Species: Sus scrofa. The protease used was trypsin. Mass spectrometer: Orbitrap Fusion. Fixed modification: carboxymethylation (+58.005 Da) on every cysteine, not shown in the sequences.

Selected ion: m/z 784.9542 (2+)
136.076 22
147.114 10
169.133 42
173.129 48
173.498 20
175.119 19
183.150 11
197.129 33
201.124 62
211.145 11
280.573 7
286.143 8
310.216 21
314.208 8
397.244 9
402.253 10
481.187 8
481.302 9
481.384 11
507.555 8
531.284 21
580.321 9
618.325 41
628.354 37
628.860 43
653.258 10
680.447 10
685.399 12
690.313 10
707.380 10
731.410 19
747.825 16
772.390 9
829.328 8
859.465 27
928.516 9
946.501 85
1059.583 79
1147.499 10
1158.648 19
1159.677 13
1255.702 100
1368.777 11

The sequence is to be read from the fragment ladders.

The precursor's neutral mass is 1567.894 Da, given m/z 784.9542 and charge 2+.

The y series is read from the C-terminus and starts from water plus a proton (19.018):
y1 175.119: +156.101 = R
y3 402.253: +227.134 = maybe A + R, or L/I + N, or Q + V; order not shown
y4 531.284: +129.031 = E
y5 618.325: +87.041 = S
y6 731.410: +113.085 = L/I
y7 859.465: +128.055 = Q
y8 946.501: +87.036 = S
y9 1059.583: +113.082 = L/I
y10 1158.648: +99.065 = V
y11 1255.702: +97.054 = P
y12 1368.777: +113.075 = L/I
Going from the last y ion to the whole peptide (MH+): 200.12 = maybe L/I + S, or T + V; order not shown

Beginning at a proton (1.007), read the b ions from the N-terminus:
b2 201.124: +200.117 = maybe L/I + S, or T + V; order not shown
b3 314.208: +113.084 = L/I

Result: [200.117 Da]LPVLSQLSE[227.134 Da]R, incomplete where a mass is shown. Each L may be isoleucine.

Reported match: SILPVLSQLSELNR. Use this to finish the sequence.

The gap of 200.117 is SI, calculated 200.116.
The gap of 227.134 is LN, calculated 227.127.
Calculated mass 1567.893 Da; observed 1567.894 Da.

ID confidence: 99%
Fragment annotation: PV-CO internal = 169.13, a2 = 173.13, y1 = 175.12, LP-CO internal = 183.15, PV internal = 197.13, b2 = 201.12, LP internal = 211.15, b3 = 314.21, PVLS internal = 397.24, y3 = 402.25, y4 = 531.28, y5 = 618.33, y11++ = 628.35, y11++ isotope = 628.86, y6 = 731.41, y7 = 859.47, y8 = 946.50, y9 = 1059.58, y10 = 1158.65, y11 = 1255.70, y12 = 1368.78